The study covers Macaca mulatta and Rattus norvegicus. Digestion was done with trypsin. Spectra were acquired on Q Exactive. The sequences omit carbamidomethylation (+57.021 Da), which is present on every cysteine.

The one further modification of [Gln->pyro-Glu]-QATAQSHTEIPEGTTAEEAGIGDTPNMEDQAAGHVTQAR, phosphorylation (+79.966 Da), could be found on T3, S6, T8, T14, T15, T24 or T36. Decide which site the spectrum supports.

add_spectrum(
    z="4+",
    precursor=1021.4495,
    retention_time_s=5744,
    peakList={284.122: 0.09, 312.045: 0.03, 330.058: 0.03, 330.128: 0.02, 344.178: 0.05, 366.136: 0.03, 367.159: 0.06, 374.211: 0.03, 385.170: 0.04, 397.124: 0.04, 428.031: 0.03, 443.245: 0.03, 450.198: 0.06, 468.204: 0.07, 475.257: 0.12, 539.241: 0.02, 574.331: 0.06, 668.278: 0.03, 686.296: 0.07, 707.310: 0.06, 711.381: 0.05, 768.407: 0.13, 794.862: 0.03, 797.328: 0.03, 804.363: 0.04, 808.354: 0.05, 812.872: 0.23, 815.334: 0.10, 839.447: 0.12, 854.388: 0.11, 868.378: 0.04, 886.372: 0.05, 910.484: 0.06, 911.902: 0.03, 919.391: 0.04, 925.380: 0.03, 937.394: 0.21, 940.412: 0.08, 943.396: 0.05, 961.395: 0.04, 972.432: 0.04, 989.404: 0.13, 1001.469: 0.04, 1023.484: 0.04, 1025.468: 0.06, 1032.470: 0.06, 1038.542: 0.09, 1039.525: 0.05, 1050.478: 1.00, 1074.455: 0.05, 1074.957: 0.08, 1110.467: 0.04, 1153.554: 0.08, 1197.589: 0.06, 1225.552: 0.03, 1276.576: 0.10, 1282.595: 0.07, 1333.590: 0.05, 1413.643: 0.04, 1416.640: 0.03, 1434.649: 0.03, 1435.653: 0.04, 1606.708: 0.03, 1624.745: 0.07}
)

The site turns out to be T24: [Gln->pyro-Glu]-QATAQSHTEIPEGTTAEEAGIGDT[Phospho]PNMEDQAAGHVTQAR. The evidence from b17 2+ at 868.378, y18 2+ at 989.404 and y20 2+ at 1074.455 fits T24 and not T15. T24 fits b17 2+ at 868.378, y18 2+ at 989.404 and y20 2+ at 1074.455; the alternative, T14, fails to. The signal assigned to y7 at 768.407, y15 2+ at 812.872 and y8 at 839.447 is compatible with T24 and not with T36.

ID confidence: almost certain, 99%
Assigned peaks: 284.122 [b3] | 330.128 [int(AEE)] | 344.178 [int(TEI)] | 374.211 [y3] | 385.170 [int(PEGT)] | 475.257 [y4] | 574.331 [y5] | 707.310 [b7] | 711.381 [y6] | 768.407 [y7] | 794.862 [b16-H2O 2+] | 804.363 [y15-NH3 2+] | 808.354 [b8] | 812.872 [y15 2+] | 839.447 [y8] | 854.388 [y16-H3PO4 2+] | 868.378 [b17 2+] | 910.484 [y9] | 911.902 [y17-H3PO4 2+] | 919.391 [b9-H2O] | 937.394 [b9] | 940.412 [y18-H3PO4 2+] | 989.404 [y18 2+] | 1025.468 [y20-H3PO4 2+] | 1032.470 [b10-H2O] | 1038.542 [y10] | 1050.478 [b10] | 1074.455 [y20 2+] | 1074.957 [y20 2+ isotope] | 1153.554 [y11] | 1225.552 [y24-H3PO4 2+] | 1276.576 [b12] | 1282.595 [y12] | 1333.590 [b13] | 1413.643 [y13] | 1416.640 [b14-H2O] | 1434.649 [b14] | 1435.653 [b14 isotope] | 1606.708 [b16] | 1624.745 [y15]